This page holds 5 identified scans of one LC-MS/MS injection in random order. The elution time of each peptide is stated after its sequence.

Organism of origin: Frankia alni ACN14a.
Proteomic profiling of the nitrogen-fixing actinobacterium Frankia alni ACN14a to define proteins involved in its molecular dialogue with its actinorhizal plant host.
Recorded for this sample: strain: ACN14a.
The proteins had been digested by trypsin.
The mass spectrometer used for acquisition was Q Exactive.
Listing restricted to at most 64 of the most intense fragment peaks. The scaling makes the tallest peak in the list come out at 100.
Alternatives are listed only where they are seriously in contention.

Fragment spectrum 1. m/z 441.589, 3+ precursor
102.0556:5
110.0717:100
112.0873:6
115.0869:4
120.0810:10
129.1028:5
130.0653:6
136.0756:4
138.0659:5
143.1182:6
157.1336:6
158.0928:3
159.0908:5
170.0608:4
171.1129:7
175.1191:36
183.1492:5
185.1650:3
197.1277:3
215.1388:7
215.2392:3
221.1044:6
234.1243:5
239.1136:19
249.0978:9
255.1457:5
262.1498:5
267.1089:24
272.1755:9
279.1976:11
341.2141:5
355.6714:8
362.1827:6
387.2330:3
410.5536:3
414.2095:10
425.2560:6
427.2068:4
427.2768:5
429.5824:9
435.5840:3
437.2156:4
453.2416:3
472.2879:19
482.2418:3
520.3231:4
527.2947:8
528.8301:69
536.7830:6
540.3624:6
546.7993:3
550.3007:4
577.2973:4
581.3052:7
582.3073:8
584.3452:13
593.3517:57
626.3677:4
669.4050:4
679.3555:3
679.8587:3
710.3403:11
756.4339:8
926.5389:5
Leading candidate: HELGLSELLRR (99%)
Fragment matches:
175.1191,y1
279.1976,y4++
387.2330,y6++
472.2879,y8++
528.8301,y9++
593.3517,y10++
267.1089,b2
437.2156,b4
550.3007,b5
158.0928,y1-NH3
427.2768,y3-NH3
540.3624,y4-NH3
669.4050,y5-NH3
756.4339,y6-NH3
926.5389,y8-NH3
584.3452,y10-H2O++
249.0978,b2-H2O
362.1827,b3-H2O
239.1136,a2
435.5840,precursor-H2O+++
143.1182,internal LG-CO
171.1129,internal LG
102.0556,immonium E
110.0717,immonium H
112.0873,immonium R-NH3
RT (min): 39.8

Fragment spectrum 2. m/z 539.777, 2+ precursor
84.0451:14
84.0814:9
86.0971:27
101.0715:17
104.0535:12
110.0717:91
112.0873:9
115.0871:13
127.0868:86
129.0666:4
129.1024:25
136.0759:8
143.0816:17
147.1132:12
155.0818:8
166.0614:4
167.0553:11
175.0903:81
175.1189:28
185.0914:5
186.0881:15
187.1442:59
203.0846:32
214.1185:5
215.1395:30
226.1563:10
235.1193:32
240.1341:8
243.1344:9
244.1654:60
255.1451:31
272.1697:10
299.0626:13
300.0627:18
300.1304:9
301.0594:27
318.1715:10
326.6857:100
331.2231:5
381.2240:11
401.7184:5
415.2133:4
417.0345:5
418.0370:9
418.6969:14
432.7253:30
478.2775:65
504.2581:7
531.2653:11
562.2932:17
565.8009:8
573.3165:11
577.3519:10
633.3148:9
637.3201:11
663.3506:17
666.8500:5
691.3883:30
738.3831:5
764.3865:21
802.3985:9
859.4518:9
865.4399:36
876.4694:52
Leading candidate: AMGQNVPHPK (99%)
Fragment matches:
147.1132,y1
244.1654,y2
381.2240,y3
478.2775,y4
691.3883,y6
876.4694,y8
504.2581,y9++
203.0846,b2
129.1024,y1-H2O
226.1563,y2-H2O
401.7184,y7-NH3++
175.0903,a2
531.2653,precursor-NH3++
300.1304,internal GQN
84.0451,immonium Q-NH3
84.0814,immonium K-NH3
101.0715,immonium Q
104.0535,immonium M
110.0717,immonium H
RT (min): 14.2

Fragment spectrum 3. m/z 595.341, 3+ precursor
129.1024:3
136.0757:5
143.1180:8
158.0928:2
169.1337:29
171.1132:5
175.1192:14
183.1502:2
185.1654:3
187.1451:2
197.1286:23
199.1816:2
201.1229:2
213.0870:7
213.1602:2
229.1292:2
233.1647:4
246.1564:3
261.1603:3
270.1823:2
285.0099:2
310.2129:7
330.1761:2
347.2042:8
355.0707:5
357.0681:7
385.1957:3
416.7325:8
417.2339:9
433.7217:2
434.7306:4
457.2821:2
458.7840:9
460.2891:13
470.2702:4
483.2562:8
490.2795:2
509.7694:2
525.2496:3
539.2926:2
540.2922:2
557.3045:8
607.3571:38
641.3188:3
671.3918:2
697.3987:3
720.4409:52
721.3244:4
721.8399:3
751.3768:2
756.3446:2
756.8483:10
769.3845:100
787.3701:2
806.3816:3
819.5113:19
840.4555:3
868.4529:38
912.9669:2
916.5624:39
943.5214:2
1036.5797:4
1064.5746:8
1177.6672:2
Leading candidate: LRAESPDVPVLFLTAR (99%)
Fragment matches:
175.1192,y1
246.1564,y2
347.2042,y3
460.2891,y4
607.3571,y5
720.4409,y6
819.5113,y7
916.5624,y8
458.7840,y8++
470.2702,b4
557.3045,b5
769.3845,b7
385.1957,b7++
868.4529,b8
434.7306,b8++
483.2562,b9++
1064.5746,b10
1177.6672,b11
158.0928,y1-NH3
229.1292,y2-NH3
330.1761,y3-NH3
539.2926,b5-H2O
751.3768,b7-H2O
840.4555,a8
1036.5797,a10
169.1337,internal VP-CO
185.1654,internal VL-CO
197.1286,internal VP
213.0870,internal PD
213.1602,internal VL
233.1647,internal LF-CO
261.1603,internal LF
310.2129,internal PVL
457.2821,internal PVLF
RT (min): 53.7

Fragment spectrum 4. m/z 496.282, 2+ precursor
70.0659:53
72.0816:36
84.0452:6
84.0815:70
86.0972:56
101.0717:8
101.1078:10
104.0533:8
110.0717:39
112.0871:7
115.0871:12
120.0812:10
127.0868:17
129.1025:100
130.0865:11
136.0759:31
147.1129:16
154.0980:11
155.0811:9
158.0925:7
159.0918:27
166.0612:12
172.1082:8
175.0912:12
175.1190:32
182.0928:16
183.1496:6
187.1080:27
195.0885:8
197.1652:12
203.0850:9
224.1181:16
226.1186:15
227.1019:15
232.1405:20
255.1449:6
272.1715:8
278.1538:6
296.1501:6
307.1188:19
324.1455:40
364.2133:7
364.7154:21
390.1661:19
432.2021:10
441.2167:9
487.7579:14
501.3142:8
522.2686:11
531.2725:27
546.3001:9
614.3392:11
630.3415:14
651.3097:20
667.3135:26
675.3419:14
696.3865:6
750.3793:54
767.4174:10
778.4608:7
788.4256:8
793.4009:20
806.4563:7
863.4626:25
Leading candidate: KLVEEFAR (99%)
Fragment matches:
175.1190,y1
522.2686,y4
651.3097,y5
750.3793,y6
863.4626,y7
158.0925,y1-NH3
101.1078,a1
72.0816,immonium V
84.0452,immonium E-H2O
84.0815,immonium K-NH3
86.0972,immonium L/I
112.0871,immonium R-NH3
120.0812,immonium F
RT (min): 24.5

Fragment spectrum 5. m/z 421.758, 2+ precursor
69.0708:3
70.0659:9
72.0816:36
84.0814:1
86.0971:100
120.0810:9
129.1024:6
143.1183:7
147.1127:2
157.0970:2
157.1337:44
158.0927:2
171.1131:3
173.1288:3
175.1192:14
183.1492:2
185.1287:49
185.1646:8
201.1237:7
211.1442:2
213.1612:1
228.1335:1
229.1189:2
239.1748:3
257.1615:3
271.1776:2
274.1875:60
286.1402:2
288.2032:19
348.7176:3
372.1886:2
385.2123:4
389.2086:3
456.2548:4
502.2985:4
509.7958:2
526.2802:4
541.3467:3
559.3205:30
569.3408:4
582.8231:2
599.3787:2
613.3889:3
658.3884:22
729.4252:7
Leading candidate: IAVGLDVR (99%)
Fragment matches:
175.1192,y1
274.1875,y2
502.2985,y4
559.3205,y5
658.3884,y6
729.4252,y7
185.1287,b2
158.0927,y1-NH3
257.1615,y2-NH3
372.1886,y3-NH3
157.1337,a2
129.1024,internal VG-CO
143.1183,internal AV-CO
157.0970,internal VG
171.1131,internal AV
201.1237,internal LD-CO
228.1335,internal AVG
229.1189,internal LD
286.1402,internal GLD
72.0816,immonium V
86.0971,immonium L/I
RT (min): 37.8